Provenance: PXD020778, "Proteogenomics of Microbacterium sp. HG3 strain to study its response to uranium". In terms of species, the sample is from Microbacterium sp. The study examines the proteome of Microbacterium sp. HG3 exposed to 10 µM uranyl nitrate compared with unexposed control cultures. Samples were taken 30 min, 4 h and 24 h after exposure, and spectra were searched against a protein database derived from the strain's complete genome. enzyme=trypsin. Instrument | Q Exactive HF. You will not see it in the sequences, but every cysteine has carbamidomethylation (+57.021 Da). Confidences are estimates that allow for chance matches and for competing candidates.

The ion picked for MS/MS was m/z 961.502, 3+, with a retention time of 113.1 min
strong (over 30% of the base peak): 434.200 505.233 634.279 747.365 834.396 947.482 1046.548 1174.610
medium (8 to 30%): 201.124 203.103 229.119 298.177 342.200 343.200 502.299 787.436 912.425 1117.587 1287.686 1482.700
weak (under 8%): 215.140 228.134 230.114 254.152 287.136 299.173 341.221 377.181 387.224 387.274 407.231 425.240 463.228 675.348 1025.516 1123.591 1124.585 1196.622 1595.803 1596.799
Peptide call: EVLTQPVHEYTQGLLGAVLSIEAGSDR
Chance of being right: 99%
Other candidates: none close
PTMs: none
Monoisotopic mass: 2881.4822 Da
Residues the ladder does not order: E1-V2, T4-G13, S25-R27
Assignments: a2 at 201.12, int(LT) at 215.14, int(GAV) at 228.13, b2 at 229.12, int(TQ) at 230.11, int(TQG) at 287.14, int(QGL) at 299.17, int(GLLG) at 341.22, b3 at 342.20, int(LTQ) at 343.20, y3 at 377.18, b4-18 at 425.24, y4 at 434.20, int(PVHE) at 463.23, y5 at 505.23, y6 at 634.28, y7 at 747.37, y8 at 834.40, y9 at 947.48, y10 at 1046.55, y11 at 1117.59, y12 at 1174.61, y13 at 1287.69, b13 at 1482.70, b14 at 1595.80, b14 13C at 1596.80